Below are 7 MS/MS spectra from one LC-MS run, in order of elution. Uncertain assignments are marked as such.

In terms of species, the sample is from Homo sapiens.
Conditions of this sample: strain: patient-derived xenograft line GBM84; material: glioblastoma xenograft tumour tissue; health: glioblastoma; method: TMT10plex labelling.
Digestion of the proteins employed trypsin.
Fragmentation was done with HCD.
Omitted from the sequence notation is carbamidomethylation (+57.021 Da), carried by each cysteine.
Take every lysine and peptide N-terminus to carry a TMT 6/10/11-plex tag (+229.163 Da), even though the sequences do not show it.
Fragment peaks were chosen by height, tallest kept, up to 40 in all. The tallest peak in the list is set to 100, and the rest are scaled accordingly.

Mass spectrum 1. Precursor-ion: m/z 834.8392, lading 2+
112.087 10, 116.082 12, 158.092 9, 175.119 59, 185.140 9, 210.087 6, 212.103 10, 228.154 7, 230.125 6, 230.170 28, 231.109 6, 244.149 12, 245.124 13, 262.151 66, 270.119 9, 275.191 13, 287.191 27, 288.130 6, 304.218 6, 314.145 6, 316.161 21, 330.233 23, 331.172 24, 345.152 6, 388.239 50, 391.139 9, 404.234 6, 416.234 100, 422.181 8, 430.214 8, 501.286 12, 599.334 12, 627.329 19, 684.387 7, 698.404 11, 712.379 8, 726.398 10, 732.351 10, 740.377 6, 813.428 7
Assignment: no peptide assigned

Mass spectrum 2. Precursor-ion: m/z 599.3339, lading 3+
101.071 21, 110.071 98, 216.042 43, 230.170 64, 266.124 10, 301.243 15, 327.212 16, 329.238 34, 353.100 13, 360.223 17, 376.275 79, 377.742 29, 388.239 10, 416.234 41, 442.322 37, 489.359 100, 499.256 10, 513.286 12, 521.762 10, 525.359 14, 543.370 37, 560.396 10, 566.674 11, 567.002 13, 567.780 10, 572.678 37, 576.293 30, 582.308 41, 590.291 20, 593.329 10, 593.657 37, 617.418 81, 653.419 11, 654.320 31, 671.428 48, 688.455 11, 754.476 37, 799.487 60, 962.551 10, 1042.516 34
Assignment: FLY[+79.9663]EVFAQLK (uncertain)
What each peak is:
101.071 21 immonium Q, 110.071 98 ?, 216.042 43 immonium Y(ph), 230.170 64 intact tag, 266.124 10 ?, 301.243 15 ?, 327.212 16 ?, 329.238 34 ?, 353.100 13 ?, 360.223 17 ?, 376.275 79 y1, 377.742 29 ?, 388.239 10 ?, 416.234 41 ?, 442.322 37 ?, 489.359 100 y2, 499.256 10 ?, 513.286 12 ?, 521.762 10 ?, 525.359 14 ?, 543.370 37 ?, 560.396 10 ?, 566.674 11 parent-H3PO4³⁺, 567.002 13 ?, 567.780 10 ?, 572.678 37 ?, 576.293 30 ?, 582.308 41 ?, 590.291 20 ?, 593.329 10 parent-H2O³⁺, 593.657 37 parent-NH3³⁺, 617.418 81 y3, 653.419 11 ?, 654.320 31 ?, 671.428 48 y4-NH3, 688.455 11 y4, 754.476 37 ?, 799.487 60 ?, 962.551 10 ?, 1042.516 34 ?

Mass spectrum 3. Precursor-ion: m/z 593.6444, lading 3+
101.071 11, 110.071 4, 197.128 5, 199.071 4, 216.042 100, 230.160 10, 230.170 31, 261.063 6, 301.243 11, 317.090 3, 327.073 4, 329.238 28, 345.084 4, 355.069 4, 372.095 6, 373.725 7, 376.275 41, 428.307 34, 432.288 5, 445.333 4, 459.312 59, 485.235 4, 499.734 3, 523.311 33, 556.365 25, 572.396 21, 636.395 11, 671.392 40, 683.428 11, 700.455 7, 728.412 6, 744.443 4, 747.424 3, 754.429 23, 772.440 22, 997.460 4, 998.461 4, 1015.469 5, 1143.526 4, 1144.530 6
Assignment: VVQDTY[+79.9663]QIM[+15.9949]K (secure)
PTMs: phosphorylation on Y6 and oxidation on M9
Bonds covered: 9 of 9
Protein: Hepatocyte growth factor-regulated tyrosine kinase substrate (HGS, O14964)
What each peak is:
101.071 11 immonium Q, 110.071 4 ?, 197.128 5 ?, 199.071 4 ?, 216.042 100 immonium Y(ph), 230.160 10 ?, 230.170 31 intact tag, 261.063 6 ?, 301.243 11 a1, 317.090 3 internal-TY[+79.9663]-CO, 327.073 4 internal-TY[+79.9663]-H2O, 329.238 28 b1, 345.084 4 internal-TY[+79.9663], 355.069 4 ?, 372.095 6 internal-Y[+79.9663]Q, 373.725 7 ?, 376.275 41 y1, 428.307 34 b2, 432.288 5 ?, 445.333 4 ?, 459.312 59 y2-CH4SO, 485.235 4 ?, 499.734 3 ?, 523.311 33 y2, 556.365 25 b3, 572.396 21 y3-CH4SO, 636.395 11 y3, 671.392 40 b4, 683.428 11 ?, 700.455 7 y4-CH4SO, 728.412 6 ?, 744.443 4 a5, 747.424 3 y4-NH3, 754.429 23 b5-H2O, 772.440 22 b5, 997.460 4 b6-H2O, 998.461 4 b6-H2O M+1, 1015.469 5 b6, 1143.526 4 b7, 1144.530 6 ?

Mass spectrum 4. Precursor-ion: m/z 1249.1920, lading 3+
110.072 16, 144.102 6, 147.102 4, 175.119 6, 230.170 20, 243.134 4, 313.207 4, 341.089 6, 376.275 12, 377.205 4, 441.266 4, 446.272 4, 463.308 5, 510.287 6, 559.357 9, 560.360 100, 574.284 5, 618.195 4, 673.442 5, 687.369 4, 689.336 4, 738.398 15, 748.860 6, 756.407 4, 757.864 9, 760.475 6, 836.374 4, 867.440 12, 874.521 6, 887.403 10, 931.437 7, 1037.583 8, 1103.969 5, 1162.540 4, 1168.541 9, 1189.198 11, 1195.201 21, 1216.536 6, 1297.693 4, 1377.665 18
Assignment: M[+15.9949]QS[+79.9663]LDEPWTEEEGDGSDHPY[+79.9663]YNSIPSK (probable)
PTMs: oxidation on M1, phosphorylation on S3 and phosphorylation on Y20
Bonds covered: 11 of 26
Protein: SHC-transforming protein 3 (SHC3, Q92529)
What each peak is:
110.072 16 immonium H, 144.102 6 ?, 147.102 4 ?, 175.119 6 ?, 230.170 20 intact tag, 243.134 4 ?, 313.207 4 ?, 341.089 6 internal-PY[+79.9663], 376.275 12 y1, 377.205 4 b1, 441.266 4 b2-CH4SO, 446.272 4 ?, 463.308 5 y2, 510.287 6 y7-H2O²⁺, 559.357 9 ?, 560.360 100 y3, 574.284 5 b3-H3PO4, 618.195 4 internal-PY[+79.9663]YN, 673.442 5 y4, 687.369 4 b4-H3PO4, 689.336 4 y9²⁺, 738.398 15 ?, 748.860 6 y10-H2O²⁺, 756.407 4 ?, 757.864 9 y10²⁺, 760.475 6 y5, 836.374 4 b5-CH4SO, 867.440 12 ?, 874.521 6 y6, 887.403 10 y13²⁺, 931.437 7 b6-H3PO4, 1037.583 8 y7, 1103.969 5 ?, 1162.540 4 ?, 1168.541 9 ?, 1189.198 11 ?, 1195.201 21 ?, 1216.536 6 parent-H3PO4³⁺, 1297.693 4 ?, 1377.665 18 y9

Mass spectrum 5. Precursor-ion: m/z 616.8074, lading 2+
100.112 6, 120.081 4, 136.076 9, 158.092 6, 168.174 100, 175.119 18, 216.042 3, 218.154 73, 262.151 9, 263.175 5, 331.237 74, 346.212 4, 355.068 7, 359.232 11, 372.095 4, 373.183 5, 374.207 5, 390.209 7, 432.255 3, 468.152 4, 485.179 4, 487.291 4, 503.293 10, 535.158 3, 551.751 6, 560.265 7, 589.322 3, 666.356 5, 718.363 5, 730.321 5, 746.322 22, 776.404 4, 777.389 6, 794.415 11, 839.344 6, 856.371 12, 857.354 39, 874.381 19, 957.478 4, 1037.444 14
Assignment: unidentified

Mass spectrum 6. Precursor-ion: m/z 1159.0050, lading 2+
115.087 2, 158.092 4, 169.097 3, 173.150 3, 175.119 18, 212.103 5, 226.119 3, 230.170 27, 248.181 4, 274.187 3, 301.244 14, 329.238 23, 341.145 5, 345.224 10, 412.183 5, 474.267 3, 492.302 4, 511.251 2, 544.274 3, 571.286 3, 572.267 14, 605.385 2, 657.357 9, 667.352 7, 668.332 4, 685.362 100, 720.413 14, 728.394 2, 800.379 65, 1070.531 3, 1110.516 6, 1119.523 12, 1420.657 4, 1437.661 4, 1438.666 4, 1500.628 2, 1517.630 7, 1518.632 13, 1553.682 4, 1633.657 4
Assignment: VYIDPFT[+79.9663]Y[+79.9663]EDPNEAVR (probable); or VY[+79.9663]IDPFTY[+79.9663]EDPNEAVR (outside chance)
Localization is not certain.
PTMs: phosphorylation on T7 and phosphorylation on Y8
Bonds covered: 10 of 15
What each peak is, assuming the first:
115.087 2 ?, 158.092 4 y1-NH3, 169.097 3 ?, 173.150 3 ?, 175.119 18 y1, 212.103 5 internal-PN, 226.119 3 ?, 230.170 27 intact tag, 248.181 4 ?, 274.187 3 y2, 301.244 14 a1, 329.238 23 b1, 341.145 5 internal-PNE, 345.224 10 y3, 412.183 5 internal-PNEA, 474.267 3 y4, 492.302 4 b2, 511.251 2 internal-PNEAV, 544.274 3 ?, 571.286 3 y5-NH3, 572.267 14 ?, 605.385 2 b3, 657.357 9 ?, 667.352 7 y6-H2O, 668.332 4 y6-NH3, 685.362 100 y6, 720.413 14 b4, 728.394 2 ?, 800.379 65 ?, 1070.531 3 ?, 1110.516 6 ?, 1119.523 12 ?, 1420.657 4 ?, 1437.661 4 ?, 1438.666 4 ?, 1500.628 2 ?, 1517.630 7 b9, 1518.632 13 ?, 1553.682 4 ?, 1633.657 4 ?

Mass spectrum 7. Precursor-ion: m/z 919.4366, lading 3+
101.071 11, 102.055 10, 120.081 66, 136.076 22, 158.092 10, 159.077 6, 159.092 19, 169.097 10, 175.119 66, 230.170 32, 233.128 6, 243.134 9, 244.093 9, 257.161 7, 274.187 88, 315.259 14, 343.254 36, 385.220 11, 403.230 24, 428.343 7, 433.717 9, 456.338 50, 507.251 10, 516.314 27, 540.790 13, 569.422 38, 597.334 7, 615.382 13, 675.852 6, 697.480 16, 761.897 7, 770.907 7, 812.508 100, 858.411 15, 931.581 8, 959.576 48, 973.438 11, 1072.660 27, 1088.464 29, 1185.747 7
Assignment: no peptide assigned